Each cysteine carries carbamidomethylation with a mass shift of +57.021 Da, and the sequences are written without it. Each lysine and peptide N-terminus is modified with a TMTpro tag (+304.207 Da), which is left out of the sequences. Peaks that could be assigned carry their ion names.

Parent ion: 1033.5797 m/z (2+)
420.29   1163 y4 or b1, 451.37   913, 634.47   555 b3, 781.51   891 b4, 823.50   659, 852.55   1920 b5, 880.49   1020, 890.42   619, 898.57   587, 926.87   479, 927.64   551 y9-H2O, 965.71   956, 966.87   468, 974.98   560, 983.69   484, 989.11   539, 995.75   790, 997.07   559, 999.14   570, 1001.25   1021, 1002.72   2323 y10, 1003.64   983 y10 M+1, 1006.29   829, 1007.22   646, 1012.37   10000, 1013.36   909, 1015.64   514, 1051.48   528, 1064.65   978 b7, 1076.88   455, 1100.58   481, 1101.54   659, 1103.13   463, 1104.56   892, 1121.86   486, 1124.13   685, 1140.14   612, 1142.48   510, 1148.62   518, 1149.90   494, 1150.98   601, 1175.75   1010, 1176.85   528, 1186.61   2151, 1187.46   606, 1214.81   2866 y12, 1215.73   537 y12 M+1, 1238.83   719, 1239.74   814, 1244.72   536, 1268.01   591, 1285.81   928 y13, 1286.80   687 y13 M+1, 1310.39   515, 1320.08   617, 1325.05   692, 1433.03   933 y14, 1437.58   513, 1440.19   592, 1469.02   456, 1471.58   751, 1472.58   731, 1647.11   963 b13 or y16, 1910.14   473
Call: DLTFAPDGSLILVSASR [0.90]
Intensity explained: 28% | Cleavages seen: 4 of 16 | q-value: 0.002 | Protein's organism: Homo sapiens | Precursor neutral mass: 2065.145 Da | Order not fixed by the main ion series: D1-T3, P6-D7, G8-R17

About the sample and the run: The sample under study is from Homo sapiens. Sample conditions: strain: Ramos; material: cells. The protein sample was treated with trypsin for digestion. Fragmentation mode: CID. Fragments were measured at unit resolution, so match them within 0.5 m/z.